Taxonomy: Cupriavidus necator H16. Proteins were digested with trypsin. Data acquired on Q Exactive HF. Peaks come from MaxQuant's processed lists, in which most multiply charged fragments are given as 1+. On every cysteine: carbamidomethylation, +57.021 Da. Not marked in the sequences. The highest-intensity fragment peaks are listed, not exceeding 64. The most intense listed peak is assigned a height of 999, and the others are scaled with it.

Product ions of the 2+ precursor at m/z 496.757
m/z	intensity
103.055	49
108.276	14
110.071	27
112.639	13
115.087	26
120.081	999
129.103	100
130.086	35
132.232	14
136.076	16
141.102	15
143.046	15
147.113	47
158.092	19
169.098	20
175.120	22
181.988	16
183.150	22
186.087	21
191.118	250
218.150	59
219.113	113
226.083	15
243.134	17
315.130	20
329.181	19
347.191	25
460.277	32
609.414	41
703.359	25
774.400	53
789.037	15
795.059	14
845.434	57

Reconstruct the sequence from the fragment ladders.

A precursor at m/z 496.757 with charge 2+ means a neutral mass of 991.499 Da.

y series, read from the C-terminus, starting from water plus a proton (19.018):
y1 147.113: +128.095 = K
y2 218.150: +71.037 = A
y3 347.191: +129.041 = E
y4 460.277: +113.086 = L/I
y6 703.359: +243.082 = possibly D + Q, or E + N, or G + W (order not shown)
y7 774.400: +71.041 = A
y8 845.434: +71.034 = A
Delta (MH+ - last y): 147.07 = F

Sequence with mass gaps: FAA[243.082]LEAK. Each L may be isoleucine.

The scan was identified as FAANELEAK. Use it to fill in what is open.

243.082 = NE (calculated 243.086)
Peptide mass: 991.497 Da (calculated).

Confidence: high
Identified fragments: {"immonium F": 120.081, "y1-H2O": 129.103, "y1-NH3": 130.086, "y1": 147.113, "int AN-CO": 158.092, "int AN": 186.087, "a2": 191.118, "y2": 218.150, "b2": 219.113, "int EL": 243.134, "int ANE": 315.130, "y3-H2O": 329.181, "y3": 347.191, "y4": 460.277, "y6": 703.359, "y7": 774.400, "y8": 845.434}